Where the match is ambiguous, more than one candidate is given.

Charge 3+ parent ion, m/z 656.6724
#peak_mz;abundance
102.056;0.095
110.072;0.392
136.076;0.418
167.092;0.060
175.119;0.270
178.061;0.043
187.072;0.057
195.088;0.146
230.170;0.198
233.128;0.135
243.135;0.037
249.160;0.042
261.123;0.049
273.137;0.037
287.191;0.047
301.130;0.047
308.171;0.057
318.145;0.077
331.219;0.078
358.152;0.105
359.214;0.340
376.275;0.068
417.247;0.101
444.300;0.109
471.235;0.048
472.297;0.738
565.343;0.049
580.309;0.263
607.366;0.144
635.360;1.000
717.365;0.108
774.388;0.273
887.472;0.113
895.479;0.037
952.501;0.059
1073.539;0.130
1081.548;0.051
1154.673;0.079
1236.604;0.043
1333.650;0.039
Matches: {"[TMT6plex]-ELYPYGELGHYLER": 0.99}
PTMs: a TMT 6/10/11-plex tag on the N-terminus
Molecular formula: C89[13C]4H135N20[15N]O26
Mass error: -1.9 ppm
Matched intensity: 95%
Precursor neutral mass: 1966.995 Da
Residues whose order the peaks leave open: L12-E13
Peak labels: imm E at 102.056; imm H at 110.072; imm Y at 136.076; int GH-CO at 167.092; y1+ at 175.119; int GE at 187.072; int GH at 195.088; tag ion at 230.170; int YP-CO at 233.128; int EL at 243.135; int YP at 261.123; int HY-CO at 273.137; int HY at 301.130; int LGH at 308.171; int PYG at 318.145; a1+ at 331.219; int GHY at 358.152; b1+ at 359.214; y3+ at 417.247; a2+ at 444.300; int LGHY at 471.235; b2+ at 472.297; y4+ at 580.309; a3+ at 607.366; b3+ at 635.360; y5+ at 717.365; y6+ at 774.388; y7+ at 887.472; b5+ at 895.479; b6+ at 952.501; y9+ at 1073.539; b7+ at 1081.548; y10+ at 1236.604; y11+ at 1333.650

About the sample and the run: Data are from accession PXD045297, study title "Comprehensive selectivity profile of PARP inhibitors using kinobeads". Sample source (organism): Homo sapiens. Experimental condition: material: lysate mix of HEK293, K-562, HepG2 cells and placenta; method: kinobeads pull-down, TMT labelled. The protein sample was treated with trypsin for digestion.